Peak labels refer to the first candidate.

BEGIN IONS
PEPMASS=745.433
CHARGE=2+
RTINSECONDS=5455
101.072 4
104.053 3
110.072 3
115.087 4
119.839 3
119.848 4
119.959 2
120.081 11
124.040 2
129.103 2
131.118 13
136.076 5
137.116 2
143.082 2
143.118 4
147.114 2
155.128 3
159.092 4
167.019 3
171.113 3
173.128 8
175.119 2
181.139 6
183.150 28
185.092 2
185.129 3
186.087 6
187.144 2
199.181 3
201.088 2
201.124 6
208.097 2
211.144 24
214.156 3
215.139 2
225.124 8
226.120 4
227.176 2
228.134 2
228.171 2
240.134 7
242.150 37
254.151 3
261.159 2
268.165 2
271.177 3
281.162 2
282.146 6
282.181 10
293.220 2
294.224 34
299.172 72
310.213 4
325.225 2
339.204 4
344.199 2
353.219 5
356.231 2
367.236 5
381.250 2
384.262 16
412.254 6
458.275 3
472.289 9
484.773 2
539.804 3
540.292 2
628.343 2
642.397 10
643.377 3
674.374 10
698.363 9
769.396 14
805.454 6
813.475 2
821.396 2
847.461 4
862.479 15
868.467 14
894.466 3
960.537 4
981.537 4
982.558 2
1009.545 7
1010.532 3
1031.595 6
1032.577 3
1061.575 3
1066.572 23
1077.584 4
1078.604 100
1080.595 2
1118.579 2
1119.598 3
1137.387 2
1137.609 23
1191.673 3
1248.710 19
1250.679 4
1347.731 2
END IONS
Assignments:
y(1)	181.139
y(2)	294.224
y(4)	540.292
y(6)	698.363
y(7)	769.396
y(8)	868.467
y(10)	1078.604
y(10)++	539.804
y(12)	1248.710
b(2)	242.150
b(3)	299.172
b(4)	412.254
y(10)-NH3	1061.575
b(2)-NH3	225.124
b(3)-H2O	281.162
b(3)-NH3	282.146
a(2)	214.156
a(3)	271.177
a(4)	384.262
int GL-CO	143.118
int GL	171.113
int LP-CO	183.150
int QG	186.087
int LP	211.144
int VAG	228.134
int GLP	268.165
int PIV	310.213
int GLPI	381.250
Imm-Q	101.072
Imm-M	104.053
Peptide: LQGLPIVAGTMDIR[+6.0201] (99%)
Chemical formula: C59[13C]6H114N18O19S
Share of listed intensity explained: 58%
Backbone bonds with an ion: 9 of 13
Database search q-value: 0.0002
Precursor neutral mass: 1488.851 Da

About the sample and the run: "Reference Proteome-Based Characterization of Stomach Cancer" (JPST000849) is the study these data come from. The sample comes from Homo sapiens. Quantitative proteomic characterization of stomach (gastric) cancer cell lines using a SILAC-labelled reference proteome as an internal standard. Several gastric cancer cell lines (SNU-1, SNU-5, SNU-16, MKN-45, MKN-74) were analysed with replicates and peptide fractionation. Sample details: strain: SNU-1; material: cells; health: stomach cancer; fraction: fraction 7. The enzyme used for digestion was trypsin. MS instrument: Q Exactive | fragmentation: HCD.